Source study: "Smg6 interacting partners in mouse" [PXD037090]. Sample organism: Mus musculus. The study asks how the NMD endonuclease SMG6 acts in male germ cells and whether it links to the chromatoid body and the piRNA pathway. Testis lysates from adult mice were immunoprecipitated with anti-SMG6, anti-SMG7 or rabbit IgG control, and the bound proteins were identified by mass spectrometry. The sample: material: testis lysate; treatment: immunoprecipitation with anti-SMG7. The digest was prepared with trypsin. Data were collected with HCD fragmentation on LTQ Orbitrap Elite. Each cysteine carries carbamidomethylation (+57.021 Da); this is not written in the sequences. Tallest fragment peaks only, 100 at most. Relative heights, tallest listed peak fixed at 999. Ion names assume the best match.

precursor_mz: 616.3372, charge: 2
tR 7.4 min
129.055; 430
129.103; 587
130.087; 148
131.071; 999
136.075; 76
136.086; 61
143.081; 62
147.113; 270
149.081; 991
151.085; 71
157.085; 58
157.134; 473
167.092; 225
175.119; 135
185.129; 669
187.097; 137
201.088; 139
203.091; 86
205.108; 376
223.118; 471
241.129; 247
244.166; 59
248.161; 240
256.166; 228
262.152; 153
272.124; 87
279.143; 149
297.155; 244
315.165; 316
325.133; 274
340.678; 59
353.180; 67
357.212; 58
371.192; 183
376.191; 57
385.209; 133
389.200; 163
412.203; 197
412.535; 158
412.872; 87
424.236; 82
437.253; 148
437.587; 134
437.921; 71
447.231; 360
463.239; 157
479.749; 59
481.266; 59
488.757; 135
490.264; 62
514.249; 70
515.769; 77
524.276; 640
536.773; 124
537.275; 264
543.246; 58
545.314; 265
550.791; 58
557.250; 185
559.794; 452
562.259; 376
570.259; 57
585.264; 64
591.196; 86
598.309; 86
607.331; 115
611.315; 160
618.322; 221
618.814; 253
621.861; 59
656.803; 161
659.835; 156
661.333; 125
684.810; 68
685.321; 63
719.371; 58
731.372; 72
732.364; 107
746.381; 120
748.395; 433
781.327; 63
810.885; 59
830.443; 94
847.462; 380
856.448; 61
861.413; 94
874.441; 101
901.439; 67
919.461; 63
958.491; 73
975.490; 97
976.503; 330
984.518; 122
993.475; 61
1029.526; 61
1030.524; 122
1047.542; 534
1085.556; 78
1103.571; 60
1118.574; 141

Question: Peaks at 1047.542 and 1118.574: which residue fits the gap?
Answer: The distance between the peaks is 71.032, which fits the residue mass of alanine (A), 71.037.

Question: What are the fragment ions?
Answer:
  147.113 y1 +K
  248.161 y2 +T
  748.395 y6
  847.462 y7 +V
  424.236 y7²⁺
  976.503 y8 +E
  488.757 y8²⁺
  1047.542 y9 +A
  524.276 y9²⁺
  1118.574 y10 +A
  559.794 y10²⁺
  185.129 b2 +LA
  256.166 b3 +A
  385.209 b4 +E
  856.448 b8
  984.518 b9 +Q
  1085.556 b10 +T
  129.103 y1-H2O
  130.087 y1-NH3
  731.372 y6-NH3
  830.443 y7-NH3
  958.491 y8-H2O
  479.749 y8-H2O²⁺
  1029.526 y9-H2O
  1030.524 y9-NH3
  550.791 y10-H2O²⁺
  157.134 a2
  357.212 a4
  607.331 p-H2O²⁺
  272.124 int. AAE
  371.192 int. AAEV

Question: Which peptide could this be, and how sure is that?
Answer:
1. LAAEVSREQTK (firm)